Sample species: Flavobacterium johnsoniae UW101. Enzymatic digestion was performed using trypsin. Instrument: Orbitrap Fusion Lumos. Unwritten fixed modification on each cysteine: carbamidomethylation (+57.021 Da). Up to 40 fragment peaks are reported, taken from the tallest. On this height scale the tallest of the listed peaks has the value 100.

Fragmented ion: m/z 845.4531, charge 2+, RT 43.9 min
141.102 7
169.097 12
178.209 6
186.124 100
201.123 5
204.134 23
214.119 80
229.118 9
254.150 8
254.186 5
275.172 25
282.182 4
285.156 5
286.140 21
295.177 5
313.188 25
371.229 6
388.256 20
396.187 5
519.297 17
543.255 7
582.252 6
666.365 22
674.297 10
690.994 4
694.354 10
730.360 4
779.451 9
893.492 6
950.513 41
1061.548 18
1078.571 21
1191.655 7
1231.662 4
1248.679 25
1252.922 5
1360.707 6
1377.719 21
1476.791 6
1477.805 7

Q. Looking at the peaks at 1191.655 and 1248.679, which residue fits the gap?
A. A difference of 57.024 is observed; it matches glycine (G), residue mass 57.021.

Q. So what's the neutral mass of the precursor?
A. A neutral mass of 1688.892 Da follows from (m/z − 1.00728) × 2.

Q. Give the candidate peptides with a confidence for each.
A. NVVEGLQGNLFMLAGK
Conf.: 99%

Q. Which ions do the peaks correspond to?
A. a2+ (186.12); b2+ (214.12); y9+ (950.51); b3+ (313.19); y12+ (1248.68); y3+ (275.17); y2+ (204.13); y6+ (666.37); y13+ (1377.72); int(VEG) (286.14); y10+ (1078.57); y4+ (388.26); y10-NH3+ (1061.55); y5+ (519.30); y7+ (779.45); int(VE) (229.12); y11+ (1191.66); y14+ M+1 (1477.81); y14+ (1476.79); y8+ (893.49); y4-NH3+ (371.23); b3-H2O+ (295.18); int(VE-CO) (201.12); int(GNL) (285.16); y12-NH3+ (1231.66)

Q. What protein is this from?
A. branched-chain-amino-acid transaminase (Fjoh_0141, A5FNP0), residues 176 to 191.

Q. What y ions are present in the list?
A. y2, y3, y4, y5, y6, y7, y8, y9, y10, y11, y12, y13 and y14.

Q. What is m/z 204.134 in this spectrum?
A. The peak at m/z 204.134 is the ion y2+, which here means the last 2 residues (GK), charge 1+.

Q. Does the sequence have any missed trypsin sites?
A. It has none.